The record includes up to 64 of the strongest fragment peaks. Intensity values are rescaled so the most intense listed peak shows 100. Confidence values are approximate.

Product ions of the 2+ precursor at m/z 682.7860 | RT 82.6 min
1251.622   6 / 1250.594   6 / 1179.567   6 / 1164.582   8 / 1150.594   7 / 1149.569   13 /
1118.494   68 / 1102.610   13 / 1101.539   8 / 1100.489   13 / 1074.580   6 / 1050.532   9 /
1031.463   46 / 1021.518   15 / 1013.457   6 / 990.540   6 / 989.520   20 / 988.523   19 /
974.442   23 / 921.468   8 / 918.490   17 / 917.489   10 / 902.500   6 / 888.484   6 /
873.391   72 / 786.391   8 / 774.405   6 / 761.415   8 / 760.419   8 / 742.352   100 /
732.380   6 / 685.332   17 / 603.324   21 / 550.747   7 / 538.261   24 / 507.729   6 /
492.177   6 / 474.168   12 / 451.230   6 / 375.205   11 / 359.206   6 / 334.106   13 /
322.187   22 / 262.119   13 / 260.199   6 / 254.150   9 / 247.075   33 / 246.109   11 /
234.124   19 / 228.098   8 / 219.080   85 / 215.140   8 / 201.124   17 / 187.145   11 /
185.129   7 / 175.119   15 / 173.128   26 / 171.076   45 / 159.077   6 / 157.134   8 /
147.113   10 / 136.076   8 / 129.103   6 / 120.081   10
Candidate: DMSGTMGFSEFR (confident, 99%)
Mods: none
Share of listed intensity explained: 56%
Bond coverage: 10 of 11
Protein: Sorcin (Sri, A0ABK0LNI2)
Position in protein: 125-136
Protein's organism: Rattus norvegicus
Measured neutral mass: 1363.557 Da
Residues whose order the peaks leave open: D1-M2
Ion assignments: 175.119 y1, 322.187 y2, 451.230 y3, 538.261 y4, 685.332 y5, 742.352 y6, 873.391 y7, 974.442 y8, 1031.463 y9, 1118.494 y10, 247.075 b2, 334.106 b3, 492.177 b5, 1013.457 y9-H2O, 1100.489 y10-H2O, 550.747 y10-H2O 2+, 474.168 b5-H2O, 219.080 a2, 159.077 internal-GT, 228.098 internal-SGT-H2O, 246.109 internal-SGT, 120.081 immonium F

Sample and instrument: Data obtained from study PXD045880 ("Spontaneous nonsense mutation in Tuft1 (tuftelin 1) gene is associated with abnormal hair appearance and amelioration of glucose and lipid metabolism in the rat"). The origin of the sample is Rattus norvegicus. Conditions of this sample: strain: BXH6 recombinant inbred; material: liver; genotype: Tuft1 nonsense mutant. Cleavage enzyme: trypsin. Instrument: Orbitrap Exploris 480, HCD.